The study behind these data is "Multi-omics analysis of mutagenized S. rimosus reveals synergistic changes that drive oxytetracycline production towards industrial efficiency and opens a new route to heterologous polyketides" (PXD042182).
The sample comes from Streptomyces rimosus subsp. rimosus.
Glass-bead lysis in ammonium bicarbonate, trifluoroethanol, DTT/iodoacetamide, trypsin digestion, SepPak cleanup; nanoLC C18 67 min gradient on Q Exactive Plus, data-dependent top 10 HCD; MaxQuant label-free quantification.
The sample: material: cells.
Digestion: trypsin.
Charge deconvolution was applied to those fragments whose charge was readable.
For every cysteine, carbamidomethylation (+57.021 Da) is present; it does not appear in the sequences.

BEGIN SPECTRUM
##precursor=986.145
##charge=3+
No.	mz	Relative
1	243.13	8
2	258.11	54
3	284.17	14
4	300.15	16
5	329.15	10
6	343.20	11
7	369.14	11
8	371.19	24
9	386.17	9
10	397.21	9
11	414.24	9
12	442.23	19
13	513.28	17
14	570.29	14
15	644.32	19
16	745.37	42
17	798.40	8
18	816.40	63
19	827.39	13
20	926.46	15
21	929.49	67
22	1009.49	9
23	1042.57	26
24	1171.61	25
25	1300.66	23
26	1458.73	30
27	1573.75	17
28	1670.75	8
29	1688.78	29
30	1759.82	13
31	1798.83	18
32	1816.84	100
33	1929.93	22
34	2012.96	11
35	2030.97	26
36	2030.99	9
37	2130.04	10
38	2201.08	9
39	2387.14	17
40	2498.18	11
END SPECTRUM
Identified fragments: y2 at 284.17, y4 at 513.28, y5 at 644.32, y6 at 745.37, y7 at 816.40, y8 at 929.49, y9 at 1042.57, y10 at 1171.61, y11 at 1300.66, y13 at 1458.73, y14 at 1573.75, y15 at 1688.78, y16 at 1759.82, y17 at 1816.84, y18 at 1929.93, y19 at 2030.97, y20 at 2130.04, y21 at 2201.08, y23 at 2387.14, b3 at 258.11, b4 at 371.19, b5 at 442.23, b6 at 570.29, b9 at 827.39, b10 at 926.46, y7-H2O at 798.40, y17-H2O at 1798.83, y19-H2O at 2012.96, y24-NH3 at 2498.18, b11-H2O at 1009.49, a4 at 343.20, a5 at 414.24, int. EL at 243.13, int. GEL at 300.15, int. AQGE at 386.17
Top candidate: AGELAQGEAVTIGADDGTEEILATMTQHK 99%
Modifications: none | Molecular formula: C123H202N34O48S | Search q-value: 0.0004 | Precursor neutral mass: 2955.413 Da